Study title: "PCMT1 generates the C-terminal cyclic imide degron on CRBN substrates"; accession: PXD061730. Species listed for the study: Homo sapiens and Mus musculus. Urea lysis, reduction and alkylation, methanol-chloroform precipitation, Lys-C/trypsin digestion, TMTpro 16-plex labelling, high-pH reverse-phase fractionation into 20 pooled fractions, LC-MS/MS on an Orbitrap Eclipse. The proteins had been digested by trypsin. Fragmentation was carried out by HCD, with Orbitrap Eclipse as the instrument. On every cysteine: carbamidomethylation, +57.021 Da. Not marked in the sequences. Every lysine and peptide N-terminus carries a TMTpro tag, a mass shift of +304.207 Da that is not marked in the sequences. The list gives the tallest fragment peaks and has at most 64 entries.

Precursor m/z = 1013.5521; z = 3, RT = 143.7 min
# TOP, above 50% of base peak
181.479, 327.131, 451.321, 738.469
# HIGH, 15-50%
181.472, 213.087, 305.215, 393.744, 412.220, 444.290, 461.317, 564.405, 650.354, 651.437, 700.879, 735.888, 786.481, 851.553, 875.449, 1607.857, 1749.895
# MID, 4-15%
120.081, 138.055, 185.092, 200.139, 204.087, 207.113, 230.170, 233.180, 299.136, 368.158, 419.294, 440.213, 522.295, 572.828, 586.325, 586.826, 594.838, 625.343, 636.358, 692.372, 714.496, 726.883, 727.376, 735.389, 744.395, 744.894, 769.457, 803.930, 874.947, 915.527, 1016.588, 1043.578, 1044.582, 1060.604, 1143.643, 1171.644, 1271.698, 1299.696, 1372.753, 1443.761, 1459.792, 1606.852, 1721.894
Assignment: RPLDEQQQTSFNPDNIISSLK 0.99
PTMs: only the fixed ones | Formula: C120[13C]14H218N32[15N]4O43 | Calculated monoisotopic mass: 3037.6330 Da | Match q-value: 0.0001 | From protein: Transforming growth factor-beta receptor-associated protein 1 (Tgfbrap1, Q3UR70)
Ions assigned: 451.32 (y1); 564.41 (y2); 651.44 (y3); 738.47 (y4); 851.55 (y5); 461.32 (b1); 786.48 (b4); 393.74 (b4++); 915.53 (b5); 1043.58 (b6); 522.30 (b6++); 1171.64 (b7); 586.33 (b7++); 1299.70 (b8); 650.35 (b8++); 700.88 (b9++); 744.40 (b10++); 874.95 (b12++); 769.46 (b4-NH3); 735.39 (b10-H2O++); 1143.64 (a7); 1271.70 (a8); 185.09 (int(PD-CO)); 213.09 (int(PD)); 327.13 (int(NPD)); 440.21 (int(PDNI)); 120.08 (immonium F); 305.22 (cleaved tag); 586.83 (b7++ isotope); 735.89 (b10-H2O++ isotope); 744.89 (b10++ isotope); 875.45 (b12++ isotope); 1044.58 (b6 isotope)